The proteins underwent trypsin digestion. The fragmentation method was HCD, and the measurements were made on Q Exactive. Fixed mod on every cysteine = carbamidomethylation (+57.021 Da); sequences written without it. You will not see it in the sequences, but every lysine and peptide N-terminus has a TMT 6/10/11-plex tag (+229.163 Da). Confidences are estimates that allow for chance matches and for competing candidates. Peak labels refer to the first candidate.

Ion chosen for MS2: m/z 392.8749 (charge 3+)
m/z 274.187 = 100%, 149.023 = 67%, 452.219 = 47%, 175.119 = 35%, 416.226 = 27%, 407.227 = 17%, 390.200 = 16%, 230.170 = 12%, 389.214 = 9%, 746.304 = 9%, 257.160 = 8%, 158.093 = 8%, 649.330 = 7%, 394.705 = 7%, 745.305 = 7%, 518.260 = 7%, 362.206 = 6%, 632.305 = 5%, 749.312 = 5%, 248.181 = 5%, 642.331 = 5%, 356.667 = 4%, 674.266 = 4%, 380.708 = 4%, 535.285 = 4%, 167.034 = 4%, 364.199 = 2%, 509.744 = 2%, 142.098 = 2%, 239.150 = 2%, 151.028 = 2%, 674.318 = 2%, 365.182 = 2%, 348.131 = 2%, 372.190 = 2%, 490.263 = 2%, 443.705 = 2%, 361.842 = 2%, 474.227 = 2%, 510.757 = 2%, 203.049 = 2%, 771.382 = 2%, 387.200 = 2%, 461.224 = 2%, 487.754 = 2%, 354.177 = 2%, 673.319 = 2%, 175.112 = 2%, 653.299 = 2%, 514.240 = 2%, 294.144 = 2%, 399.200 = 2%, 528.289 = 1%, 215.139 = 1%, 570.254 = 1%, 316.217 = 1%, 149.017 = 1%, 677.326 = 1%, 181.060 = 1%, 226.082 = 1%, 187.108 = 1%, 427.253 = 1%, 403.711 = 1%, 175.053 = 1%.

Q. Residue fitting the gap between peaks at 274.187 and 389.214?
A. Observed difference: 115.027. Matching residue: aspartate (D). Residue mass: 115.027.

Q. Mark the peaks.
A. [(175.119, "y1"), (274.187, "y2"), (389.214, "y3"), (390.200, "b1"), (518.260, "b2"), (632.305, "b3"), (394.705, "b4 2+"), (452.219, "b5 2+"), (158.093, "y1-NH3"), (257.160, "y2-NH3"), (372.190, "y3-NH3"), (528.289, "y4-NH3"), (642.331, "y5-NH3"), (771.382, "b4-NH3"), (443.705, "b5-NH3 2+"), (362.206, "a1"), (490.263, "a2"), (387.200, "precursor-NH3 3+"), (514.240, "internal QNRD"), (230.170, "tag ion")]

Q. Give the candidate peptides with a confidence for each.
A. CQNRDVR
Probability correct: 0.98

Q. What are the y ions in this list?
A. y1, y2 and y3.

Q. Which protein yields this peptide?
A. Lysozyme C (LYZ, P61626), residues 134 to 140.